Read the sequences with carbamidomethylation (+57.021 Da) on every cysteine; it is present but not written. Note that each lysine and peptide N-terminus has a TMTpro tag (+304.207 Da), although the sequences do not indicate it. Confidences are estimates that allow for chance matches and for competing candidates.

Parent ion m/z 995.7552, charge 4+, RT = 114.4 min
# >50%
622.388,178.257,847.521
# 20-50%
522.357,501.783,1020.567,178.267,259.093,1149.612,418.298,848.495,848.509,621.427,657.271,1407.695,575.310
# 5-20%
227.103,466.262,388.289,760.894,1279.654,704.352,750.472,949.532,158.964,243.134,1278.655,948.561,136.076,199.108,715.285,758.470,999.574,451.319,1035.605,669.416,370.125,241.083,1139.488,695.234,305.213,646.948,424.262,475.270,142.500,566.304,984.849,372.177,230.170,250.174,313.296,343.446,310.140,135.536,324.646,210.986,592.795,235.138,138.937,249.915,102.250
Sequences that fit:
* IGFPETAEEELEEIASENSDSIYSSTPEVKA 90%
Modified residues: only the fixed ones
Calculated mass: 3978.9607 Da
Cleavages seen: 13 of 30
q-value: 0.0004
Protein: Serine-threonine kinase receptor-associated protein (Strap, Q9Z1Z2)
Measured neutral mass: 3978.992 Da
Order not shown by the fragments: G2-F3, P4-T6, L11-S24, K30-A31
Assigned peaks:
imm Y 136.076
internal-TP 199.108
internal-PE 227.103
internal-EE-18 241.083
internal-EL 243.134
internal-EE 259.093
cleaved tag 305.213
internal-EEL 372.177
b1 418.298
y5^2 424.262
y2 522.357
y3 621.427
b3 622.388
internal-PETAEE 657.271
y4 750.472
internal-PEVK 758.470
y5 847.521
y6 948.561
b6 949.532
b7 1020.567
y7 1035.605
b8 1149.612
b9 1278.655
b9 iso1 1279.654
b10 1407.695

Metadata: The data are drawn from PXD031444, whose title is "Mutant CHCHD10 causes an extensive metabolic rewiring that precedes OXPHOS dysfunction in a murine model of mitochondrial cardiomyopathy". Sample from Mus musculus. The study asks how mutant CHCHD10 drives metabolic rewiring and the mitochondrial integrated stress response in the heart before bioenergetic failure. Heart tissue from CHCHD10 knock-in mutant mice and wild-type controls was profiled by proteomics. The sample: material: heart. Peptides were generated by digestion with trypsin. Acquisition: HCD on Orbitrap Fusion Lumos.